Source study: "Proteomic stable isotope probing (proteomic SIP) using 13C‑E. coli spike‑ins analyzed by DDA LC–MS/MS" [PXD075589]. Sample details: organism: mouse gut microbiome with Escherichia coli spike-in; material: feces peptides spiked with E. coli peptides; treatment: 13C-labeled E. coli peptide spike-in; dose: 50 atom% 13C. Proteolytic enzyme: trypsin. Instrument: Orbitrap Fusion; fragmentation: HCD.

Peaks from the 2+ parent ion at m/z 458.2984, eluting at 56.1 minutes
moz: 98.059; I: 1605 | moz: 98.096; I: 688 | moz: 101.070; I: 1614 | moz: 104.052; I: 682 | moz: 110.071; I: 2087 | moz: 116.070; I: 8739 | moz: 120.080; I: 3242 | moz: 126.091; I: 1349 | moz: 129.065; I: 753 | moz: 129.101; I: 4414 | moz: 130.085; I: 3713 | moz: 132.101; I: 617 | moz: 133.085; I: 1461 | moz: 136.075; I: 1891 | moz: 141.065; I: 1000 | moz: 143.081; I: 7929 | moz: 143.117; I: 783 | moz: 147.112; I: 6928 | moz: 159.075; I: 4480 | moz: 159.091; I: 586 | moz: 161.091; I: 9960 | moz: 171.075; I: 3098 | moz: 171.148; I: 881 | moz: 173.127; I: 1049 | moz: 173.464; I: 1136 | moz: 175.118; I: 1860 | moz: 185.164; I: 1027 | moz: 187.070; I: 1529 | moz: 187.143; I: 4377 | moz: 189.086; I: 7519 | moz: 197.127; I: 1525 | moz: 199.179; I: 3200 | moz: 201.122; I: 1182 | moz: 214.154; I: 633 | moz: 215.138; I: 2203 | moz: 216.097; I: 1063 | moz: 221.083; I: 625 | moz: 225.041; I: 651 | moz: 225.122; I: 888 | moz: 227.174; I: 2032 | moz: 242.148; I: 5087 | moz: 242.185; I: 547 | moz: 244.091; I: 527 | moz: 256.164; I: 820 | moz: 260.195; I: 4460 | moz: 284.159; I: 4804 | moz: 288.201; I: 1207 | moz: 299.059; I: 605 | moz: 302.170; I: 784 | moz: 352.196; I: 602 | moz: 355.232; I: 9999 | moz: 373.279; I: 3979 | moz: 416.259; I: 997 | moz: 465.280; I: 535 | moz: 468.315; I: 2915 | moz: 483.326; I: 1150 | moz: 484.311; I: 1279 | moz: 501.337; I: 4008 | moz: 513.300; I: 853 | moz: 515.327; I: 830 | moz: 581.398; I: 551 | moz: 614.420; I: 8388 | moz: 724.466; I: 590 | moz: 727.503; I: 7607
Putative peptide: STLLQLLK (0.50) or STLLQIIK (0.50)
These differ only by I and L, which have the same mass.
Precursor neutral mass: 914.582 Da
Explained peaks (first sequence): 355.23 [int LLQ], 161.09 [a(2)], 614.42 [y(5)], 727.50 [y(6)], 189.09 [b(2)], 147.11 [y(1)], 242.15 [int LQ], 284.16 [b(3)-H2O], 260.20 [y(2)], 129.10 [y(1)-H2O], 187.14 [int TL-CO], 501.34 [y(4)], 373.28 [y(3)], 130.09 [y(1)-NH3], 199.18 [int LL-CO], 171.08 [b(2)-H2O], 468.32 [int LLQL], 215.14 [int TL], 227.17 [int LL], 101.07 [Q immonium], 197.13 [int TL-H2O], 484.31 [y(4)-NH3], 483.33 [y(4)-H2O], 302.17 [b(3)], 214.15 [int LQ-CO], 242.19 [y(2)-H2O]